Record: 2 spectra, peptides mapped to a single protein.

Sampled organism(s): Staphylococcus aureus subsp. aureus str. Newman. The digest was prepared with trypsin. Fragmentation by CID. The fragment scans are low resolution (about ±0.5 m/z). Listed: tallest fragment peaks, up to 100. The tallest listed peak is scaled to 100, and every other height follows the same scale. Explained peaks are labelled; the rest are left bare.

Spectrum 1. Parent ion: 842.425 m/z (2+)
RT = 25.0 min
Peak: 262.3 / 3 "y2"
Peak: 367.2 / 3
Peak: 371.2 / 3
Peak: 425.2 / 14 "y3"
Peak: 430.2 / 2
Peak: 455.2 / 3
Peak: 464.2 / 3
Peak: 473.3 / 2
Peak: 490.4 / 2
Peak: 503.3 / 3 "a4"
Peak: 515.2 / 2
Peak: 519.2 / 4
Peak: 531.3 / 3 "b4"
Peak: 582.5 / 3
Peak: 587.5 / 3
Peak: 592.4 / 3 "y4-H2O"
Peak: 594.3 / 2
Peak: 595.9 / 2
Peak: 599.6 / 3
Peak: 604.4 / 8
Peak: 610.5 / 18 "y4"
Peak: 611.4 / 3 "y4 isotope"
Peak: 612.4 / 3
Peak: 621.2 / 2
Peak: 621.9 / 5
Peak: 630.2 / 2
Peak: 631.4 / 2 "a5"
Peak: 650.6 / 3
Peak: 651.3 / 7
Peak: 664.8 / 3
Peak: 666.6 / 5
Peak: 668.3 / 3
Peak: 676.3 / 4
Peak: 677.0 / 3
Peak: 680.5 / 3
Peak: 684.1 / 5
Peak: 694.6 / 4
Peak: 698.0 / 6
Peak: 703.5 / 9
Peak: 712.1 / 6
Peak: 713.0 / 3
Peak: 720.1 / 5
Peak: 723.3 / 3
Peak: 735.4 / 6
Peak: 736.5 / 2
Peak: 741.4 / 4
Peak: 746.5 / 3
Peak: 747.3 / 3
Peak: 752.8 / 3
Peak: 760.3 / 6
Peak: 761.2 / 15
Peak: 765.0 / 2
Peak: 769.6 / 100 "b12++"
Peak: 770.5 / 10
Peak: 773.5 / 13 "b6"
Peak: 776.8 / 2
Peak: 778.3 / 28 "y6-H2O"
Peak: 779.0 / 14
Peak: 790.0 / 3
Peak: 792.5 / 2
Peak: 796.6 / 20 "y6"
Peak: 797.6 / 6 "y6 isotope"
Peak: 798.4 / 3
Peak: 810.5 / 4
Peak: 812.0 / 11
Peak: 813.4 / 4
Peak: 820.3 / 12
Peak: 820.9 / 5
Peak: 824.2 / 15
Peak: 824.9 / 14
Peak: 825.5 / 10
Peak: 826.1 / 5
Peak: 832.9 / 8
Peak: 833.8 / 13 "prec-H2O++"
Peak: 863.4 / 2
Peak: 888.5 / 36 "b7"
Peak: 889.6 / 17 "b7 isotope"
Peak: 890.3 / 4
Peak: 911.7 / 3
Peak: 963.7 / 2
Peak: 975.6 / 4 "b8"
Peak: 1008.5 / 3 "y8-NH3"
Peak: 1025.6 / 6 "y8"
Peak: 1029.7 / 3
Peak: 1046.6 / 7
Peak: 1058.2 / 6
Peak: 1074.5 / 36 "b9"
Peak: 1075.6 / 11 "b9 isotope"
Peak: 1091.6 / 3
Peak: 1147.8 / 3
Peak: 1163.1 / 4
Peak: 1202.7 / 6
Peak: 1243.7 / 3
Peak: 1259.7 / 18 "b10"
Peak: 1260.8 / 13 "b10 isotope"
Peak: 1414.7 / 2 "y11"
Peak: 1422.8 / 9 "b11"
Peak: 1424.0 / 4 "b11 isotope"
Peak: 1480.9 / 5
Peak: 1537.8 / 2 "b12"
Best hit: RLFNQNDSVK[Carbamidomethyl]YDK [0.90]

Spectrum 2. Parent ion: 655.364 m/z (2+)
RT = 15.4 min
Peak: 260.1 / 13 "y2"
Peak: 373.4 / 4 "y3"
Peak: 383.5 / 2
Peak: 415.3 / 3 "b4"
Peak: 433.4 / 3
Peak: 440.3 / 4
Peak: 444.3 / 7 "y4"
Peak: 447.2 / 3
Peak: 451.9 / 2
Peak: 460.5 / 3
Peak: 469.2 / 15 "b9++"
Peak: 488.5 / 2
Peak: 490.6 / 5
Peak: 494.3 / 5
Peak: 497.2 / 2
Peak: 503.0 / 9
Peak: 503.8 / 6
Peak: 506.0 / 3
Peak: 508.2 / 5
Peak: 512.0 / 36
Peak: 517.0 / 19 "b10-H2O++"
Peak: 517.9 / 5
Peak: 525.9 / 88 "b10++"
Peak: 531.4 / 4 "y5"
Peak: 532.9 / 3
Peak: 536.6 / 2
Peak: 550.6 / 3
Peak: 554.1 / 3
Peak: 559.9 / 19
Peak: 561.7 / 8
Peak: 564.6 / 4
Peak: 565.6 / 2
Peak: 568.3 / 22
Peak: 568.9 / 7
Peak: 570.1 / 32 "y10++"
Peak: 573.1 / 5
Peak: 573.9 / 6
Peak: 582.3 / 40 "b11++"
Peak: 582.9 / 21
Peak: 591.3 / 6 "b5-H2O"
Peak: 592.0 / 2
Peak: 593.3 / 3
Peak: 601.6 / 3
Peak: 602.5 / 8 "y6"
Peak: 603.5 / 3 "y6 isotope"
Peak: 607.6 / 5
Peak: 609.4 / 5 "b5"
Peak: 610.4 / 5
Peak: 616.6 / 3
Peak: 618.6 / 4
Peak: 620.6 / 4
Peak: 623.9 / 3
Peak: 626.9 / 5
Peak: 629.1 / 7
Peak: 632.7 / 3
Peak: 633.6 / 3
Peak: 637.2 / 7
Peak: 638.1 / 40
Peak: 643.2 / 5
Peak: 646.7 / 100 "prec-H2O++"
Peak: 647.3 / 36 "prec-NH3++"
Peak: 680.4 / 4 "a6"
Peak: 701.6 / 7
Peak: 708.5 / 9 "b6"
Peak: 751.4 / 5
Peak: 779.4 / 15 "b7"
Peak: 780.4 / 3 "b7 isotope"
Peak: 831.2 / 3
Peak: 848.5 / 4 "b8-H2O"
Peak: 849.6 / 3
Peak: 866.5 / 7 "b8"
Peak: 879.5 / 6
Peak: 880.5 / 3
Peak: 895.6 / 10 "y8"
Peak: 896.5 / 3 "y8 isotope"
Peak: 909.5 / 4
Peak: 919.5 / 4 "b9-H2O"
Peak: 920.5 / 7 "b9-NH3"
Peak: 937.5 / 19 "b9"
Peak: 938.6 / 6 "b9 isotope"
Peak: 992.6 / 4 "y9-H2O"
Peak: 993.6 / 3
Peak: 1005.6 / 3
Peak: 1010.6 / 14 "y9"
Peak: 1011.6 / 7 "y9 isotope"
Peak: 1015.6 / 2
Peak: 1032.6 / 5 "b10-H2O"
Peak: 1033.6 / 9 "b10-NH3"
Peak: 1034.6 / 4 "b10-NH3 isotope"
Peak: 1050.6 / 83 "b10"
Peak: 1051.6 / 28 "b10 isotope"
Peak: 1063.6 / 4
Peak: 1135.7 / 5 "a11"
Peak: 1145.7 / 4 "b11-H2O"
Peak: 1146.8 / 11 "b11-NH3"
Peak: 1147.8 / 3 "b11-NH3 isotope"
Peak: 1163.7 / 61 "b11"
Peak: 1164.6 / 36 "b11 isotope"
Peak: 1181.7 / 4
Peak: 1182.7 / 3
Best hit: GNKDH[Carbamidomethyl]VASALIK [0.90]

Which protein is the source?
5-methyltetrahydropteroyltriglutamate--homocysteine methyltransferase (metE, A6QE38).

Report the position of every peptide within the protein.
GNKDHVASALIK (101-112), RLFNQNDSVKYDK (356-368).

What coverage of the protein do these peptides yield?
Out of 742 residues, 25; that is 3%.